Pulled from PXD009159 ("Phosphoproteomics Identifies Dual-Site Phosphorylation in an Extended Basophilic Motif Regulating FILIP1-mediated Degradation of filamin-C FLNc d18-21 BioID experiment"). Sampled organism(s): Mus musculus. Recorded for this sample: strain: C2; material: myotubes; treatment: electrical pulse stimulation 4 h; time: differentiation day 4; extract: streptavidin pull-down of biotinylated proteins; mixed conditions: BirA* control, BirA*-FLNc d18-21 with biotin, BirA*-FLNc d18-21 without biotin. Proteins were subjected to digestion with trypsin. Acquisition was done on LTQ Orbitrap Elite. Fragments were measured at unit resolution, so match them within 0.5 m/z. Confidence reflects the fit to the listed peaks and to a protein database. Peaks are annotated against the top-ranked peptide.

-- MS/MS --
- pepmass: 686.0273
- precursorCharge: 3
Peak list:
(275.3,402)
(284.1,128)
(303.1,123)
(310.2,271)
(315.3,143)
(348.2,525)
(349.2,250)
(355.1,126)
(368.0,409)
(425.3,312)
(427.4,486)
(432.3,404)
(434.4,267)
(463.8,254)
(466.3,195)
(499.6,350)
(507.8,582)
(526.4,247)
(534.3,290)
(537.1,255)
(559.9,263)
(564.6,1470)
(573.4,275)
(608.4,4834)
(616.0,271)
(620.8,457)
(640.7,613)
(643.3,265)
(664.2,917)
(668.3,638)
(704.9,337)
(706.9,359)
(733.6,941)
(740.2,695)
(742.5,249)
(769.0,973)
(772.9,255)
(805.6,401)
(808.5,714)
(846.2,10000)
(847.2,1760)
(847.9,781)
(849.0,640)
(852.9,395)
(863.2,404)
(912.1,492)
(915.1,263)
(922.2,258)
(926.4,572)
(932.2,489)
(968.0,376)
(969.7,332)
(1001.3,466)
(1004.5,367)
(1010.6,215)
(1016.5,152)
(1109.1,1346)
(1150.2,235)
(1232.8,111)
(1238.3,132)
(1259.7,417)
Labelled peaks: no ion series assigned
Ranking: none found